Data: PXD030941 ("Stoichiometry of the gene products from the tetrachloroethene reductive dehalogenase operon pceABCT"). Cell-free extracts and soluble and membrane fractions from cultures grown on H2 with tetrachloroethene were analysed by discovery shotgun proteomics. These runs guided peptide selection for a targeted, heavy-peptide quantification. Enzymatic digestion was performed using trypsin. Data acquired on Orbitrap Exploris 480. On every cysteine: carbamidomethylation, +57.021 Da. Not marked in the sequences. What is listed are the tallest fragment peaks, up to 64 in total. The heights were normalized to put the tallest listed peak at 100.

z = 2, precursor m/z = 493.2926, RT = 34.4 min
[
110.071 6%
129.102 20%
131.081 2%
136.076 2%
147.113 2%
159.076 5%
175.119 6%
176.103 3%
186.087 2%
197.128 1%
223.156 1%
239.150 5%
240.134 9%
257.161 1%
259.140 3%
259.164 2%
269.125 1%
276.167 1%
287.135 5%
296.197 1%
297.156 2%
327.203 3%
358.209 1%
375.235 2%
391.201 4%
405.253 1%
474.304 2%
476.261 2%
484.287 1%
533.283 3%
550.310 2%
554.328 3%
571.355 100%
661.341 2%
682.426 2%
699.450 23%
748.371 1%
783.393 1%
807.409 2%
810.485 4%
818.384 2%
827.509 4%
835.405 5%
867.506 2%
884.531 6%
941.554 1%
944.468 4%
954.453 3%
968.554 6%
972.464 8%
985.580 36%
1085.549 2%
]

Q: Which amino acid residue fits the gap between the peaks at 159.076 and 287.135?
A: With a residue mass of 128.059, glutamine (Q) matches the gap of 128.059.

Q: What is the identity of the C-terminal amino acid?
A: Arginine (R)

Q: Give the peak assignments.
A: 175.12 (y1) | 276.17 (y2) | 375.24 (y3) | 474.30 (y4) | 571.36 (y5) | 699.45 (y6) | 827.51 (y7) | 884.53 (y8) | 159.08 (b2) | 287.14 (b3) | 358.21 (y3-NH3) | 554.33 (y5-NH3) | 682.43 (y6-NH3) | 810.49 (y7-NH3) | 405.25 (y7-H2O++) | 867.51 (y8-NH3) | 269.13 (b3-H2O) | 131.08 (a2) | 259.14 (a3) | 484.29 (precursor-H2O++) | 985.58 (precursor) | 186.09 (internal-GQ) | 197.13 (internal-PV) | 257.16 (internal-QK) | 296.20 (internal-PVV)

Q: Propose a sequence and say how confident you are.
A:
#1 TGQKPVVTR, secure, 99%

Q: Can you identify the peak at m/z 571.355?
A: The peak at m/z 571.355 is assigned to y5, which represents the last 5 residues (PVVTR), charge 1+.